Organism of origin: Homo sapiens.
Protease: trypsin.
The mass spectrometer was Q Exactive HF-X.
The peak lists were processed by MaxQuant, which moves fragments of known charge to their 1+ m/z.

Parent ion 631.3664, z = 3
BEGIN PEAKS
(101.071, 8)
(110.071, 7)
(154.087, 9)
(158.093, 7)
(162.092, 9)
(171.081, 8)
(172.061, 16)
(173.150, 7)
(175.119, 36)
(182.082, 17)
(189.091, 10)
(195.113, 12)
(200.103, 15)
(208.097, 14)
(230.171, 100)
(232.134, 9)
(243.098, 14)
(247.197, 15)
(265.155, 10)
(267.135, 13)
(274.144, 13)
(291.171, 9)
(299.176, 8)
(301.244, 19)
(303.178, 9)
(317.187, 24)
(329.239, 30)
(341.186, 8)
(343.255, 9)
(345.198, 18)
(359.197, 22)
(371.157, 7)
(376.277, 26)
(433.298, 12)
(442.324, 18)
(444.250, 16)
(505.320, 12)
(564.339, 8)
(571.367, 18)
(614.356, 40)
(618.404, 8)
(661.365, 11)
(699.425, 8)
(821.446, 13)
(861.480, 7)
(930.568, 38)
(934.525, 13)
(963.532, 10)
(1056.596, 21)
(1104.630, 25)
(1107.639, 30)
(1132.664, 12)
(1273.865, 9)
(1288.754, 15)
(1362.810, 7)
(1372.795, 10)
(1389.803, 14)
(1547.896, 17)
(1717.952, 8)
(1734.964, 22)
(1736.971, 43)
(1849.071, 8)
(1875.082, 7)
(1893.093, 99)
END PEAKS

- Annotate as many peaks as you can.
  {"175.119": "y1 +R", "303.178": "y2 +Q", "661.365": "y6", "861.480": "y8 +TV", "1547.896": "y12", "345.198": "b1 +[TMT6plex]-D", "930.568": "b4 +IK[TMT6plex]D", "1132.664": "b6 +TT", "1288.754": "b8 +VG", "1389.803": "b9 +T", "158.093": "y1-NH3", "101.071": "imm. Q", "230.171": "cleaved tag"}

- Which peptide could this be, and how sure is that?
  [TMT6plex]-DIK[TMT6plex]DTTVGTLSQR (99%)